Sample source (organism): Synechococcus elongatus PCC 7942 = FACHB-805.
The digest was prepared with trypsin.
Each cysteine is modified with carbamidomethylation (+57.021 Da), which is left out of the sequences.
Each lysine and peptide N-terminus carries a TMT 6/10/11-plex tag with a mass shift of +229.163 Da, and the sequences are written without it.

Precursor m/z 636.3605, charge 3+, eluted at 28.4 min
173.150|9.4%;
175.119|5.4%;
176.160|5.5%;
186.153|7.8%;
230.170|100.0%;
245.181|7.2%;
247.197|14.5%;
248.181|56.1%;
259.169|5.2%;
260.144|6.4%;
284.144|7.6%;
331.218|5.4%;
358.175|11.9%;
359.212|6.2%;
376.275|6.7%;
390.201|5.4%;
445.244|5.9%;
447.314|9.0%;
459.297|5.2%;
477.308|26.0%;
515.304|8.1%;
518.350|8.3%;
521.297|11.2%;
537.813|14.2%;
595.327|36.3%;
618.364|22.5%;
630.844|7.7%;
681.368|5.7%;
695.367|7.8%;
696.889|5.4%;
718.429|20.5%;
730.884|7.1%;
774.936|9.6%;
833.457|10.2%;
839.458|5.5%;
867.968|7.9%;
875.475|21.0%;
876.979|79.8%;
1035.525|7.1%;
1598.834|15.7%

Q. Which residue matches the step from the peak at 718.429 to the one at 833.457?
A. The gap amounts to 115.028; the matching residue is aspartate (D) at residue mass 115.027.

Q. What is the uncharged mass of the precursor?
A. 1906.060 Da = 3 × (m/z − 1.00728).

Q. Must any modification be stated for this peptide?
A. Modifications to report: none.

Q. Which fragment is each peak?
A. 376.28 [y1 +K], 447.31 [y2 +A], 518.35 [y3 +A], 718.43 [y5 +AE], 833.46 [y6 +D], 696.89 [y9(2+) +SKD], 774.94 [y11(2+) +GV], 359.21 [b1 +E], 515.30 [b3 +GV], 537.81 [b6(2+) +SKD], 595.33 [b7(2+) +D], 630.84 [b8(2+) +A], 695.37 [b9(2+) +E], 730.88 [b10(2+) +A], 331.22 [a1], 230.17 [whole tag]

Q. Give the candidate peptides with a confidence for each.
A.
* EGVSKDDAEAAK | 99%

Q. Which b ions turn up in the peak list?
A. b1, b3, b6, b7, b8, b9 and b10.

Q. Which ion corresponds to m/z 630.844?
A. mz=630.844; ion=b8(2+); description=the first 8 residues (EGVSKDDA), charge 2+